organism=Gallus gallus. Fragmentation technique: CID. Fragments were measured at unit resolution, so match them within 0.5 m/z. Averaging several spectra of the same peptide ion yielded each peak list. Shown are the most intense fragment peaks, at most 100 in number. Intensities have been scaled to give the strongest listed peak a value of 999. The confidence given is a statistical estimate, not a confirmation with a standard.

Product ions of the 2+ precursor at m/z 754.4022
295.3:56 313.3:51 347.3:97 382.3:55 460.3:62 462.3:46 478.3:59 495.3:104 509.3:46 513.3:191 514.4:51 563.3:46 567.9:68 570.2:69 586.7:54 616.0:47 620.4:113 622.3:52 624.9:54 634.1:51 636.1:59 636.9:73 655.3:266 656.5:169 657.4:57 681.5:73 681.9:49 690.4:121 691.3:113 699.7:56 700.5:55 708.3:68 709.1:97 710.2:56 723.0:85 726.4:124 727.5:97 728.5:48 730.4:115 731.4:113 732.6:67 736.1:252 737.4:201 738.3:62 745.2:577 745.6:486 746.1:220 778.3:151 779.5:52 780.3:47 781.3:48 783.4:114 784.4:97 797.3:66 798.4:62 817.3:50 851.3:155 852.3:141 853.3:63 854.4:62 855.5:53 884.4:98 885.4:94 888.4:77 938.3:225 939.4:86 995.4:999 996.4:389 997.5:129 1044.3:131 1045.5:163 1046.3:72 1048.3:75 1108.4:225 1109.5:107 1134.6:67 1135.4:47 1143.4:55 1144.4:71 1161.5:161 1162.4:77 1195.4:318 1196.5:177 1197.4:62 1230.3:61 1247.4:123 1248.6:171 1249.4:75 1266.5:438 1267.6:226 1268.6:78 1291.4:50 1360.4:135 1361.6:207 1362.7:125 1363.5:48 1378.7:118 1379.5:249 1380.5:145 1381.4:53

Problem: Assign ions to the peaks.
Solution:
mz,ion
460.3,y4
691.3,y6
778.3,y7
938.3,y8
995.4,y9
1108.4,y10
1195.4,y11
1266.5,y12
1379.5,y13
690.4,y13²⁺
513.3,b5
570.2,b6
730.4,b7
817.3,b8
888.4,b9
1048.3,b10
1161.5,b11
1248.6,b12
1361.6,b13
495.3,b5-H2O
1143.4,b11-H2O
1144.4,b11-NH3
745.2,parent-H2O²⁺
514.4,b5 isotope
939.4,y8 isotope
996.4,y9 isotope
1109.5,y10 isotope
1162.4,b11 isotope
1196.5,y11 isotope
1267.6,y12 isotope
1362.7,b13 isotope
1380.5,y13 isotope

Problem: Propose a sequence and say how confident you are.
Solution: KLASLGC(cam)SAC(cam)LSLK, confident

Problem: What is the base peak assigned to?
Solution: The ion y9 gives the peak at m/z 995.4; it corresponds to the last 9 residues (GCSACLSLK), charge 1+.

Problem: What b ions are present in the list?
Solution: b5, b6, b7, b8, b9, b10, b11, b12 and b13.

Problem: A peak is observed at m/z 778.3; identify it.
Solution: m/z 778.3 is identified as y7, representing the last 7 residues (SACLSLK), charge 1+.